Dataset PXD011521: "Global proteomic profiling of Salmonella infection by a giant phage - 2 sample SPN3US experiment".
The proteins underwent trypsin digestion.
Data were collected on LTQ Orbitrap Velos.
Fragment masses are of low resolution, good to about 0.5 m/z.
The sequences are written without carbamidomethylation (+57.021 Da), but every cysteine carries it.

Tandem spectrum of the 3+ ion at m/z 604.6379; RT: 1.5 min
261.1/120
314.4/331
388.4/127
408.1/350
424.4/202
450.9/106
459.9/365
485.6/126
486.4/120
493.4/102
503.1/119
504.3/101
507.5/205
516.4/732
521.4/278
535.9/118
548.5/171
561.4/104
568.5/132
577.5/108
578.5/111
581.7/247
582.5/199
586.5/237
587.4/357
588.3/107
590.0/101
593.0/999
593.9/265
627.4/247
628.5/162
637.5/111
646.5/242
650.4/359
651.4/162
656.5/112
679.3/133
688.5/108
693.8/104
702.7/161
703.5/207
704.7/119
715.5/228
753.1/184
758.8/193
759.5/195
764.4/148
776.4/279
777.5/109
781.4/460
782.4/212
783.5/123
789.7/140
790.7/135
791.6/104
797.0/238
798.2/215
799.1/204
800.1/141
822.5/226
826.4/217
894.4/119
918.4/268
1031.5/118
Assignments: 261.1 (y2 +NK); 408.1 (y3 +M[+15.9949]); 521.4 (y4 +L); 650.4 (y5 +E); 781.4 (y6 +M); 894.4 (y7 +I); 424.4 (b8²⁺); 918.4 (b9 +A); 459.9 (b9²⁺); 1031.5 (b10 +I); 516.4 (b10²⁺); 646.5 (b12²⁺ +ME); 450.9 (b9-H2O²⁺); 507.5 (b10-H2O²⁺); 637.5 (b12-H2O²⁺); 776.4 (b7 or b14²⁺); 651.4 (y5 13C); 782.4 (y6 13C)
Assignment: QTFNTAIAAIMELM[+15.9949]NK
ID confidence: 0.99
Modifications: oxidation on M14
Calculated monoisotopic mass: 1810.8957 Da
Precursor error: -2.1 ppm
Intensity explained: 36%
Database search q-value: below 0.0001
Order taken from the database: Q1-A8, N15-K16